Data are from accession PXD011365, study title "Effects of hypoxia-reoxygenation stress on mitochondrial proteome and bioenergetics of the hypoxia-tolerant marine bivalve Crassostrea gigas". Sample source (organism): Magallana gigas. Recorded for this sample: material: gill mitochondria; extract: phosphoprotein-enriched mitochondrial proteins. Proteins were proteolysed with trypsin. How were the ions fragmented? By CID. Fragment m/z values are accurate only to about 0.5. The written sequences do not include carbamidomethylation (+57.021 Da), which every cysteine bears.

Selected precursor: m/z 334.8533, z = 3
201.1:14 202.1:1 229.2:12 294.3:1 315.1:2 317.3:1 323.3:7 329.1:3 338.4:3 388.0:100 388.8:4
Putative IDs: {"DLVHMLFK": "90%"}
Formula: C47H75N11O11S
Precursor mass error: +1.2 ppm
Intensity explained: 86%
Bonds covered: 2 of 7
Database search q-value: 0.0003
Taxon: Magallana gigas
Assigned peaks: a2 201.1, b2 229.2, y5++ 338.4, y6++ 388.0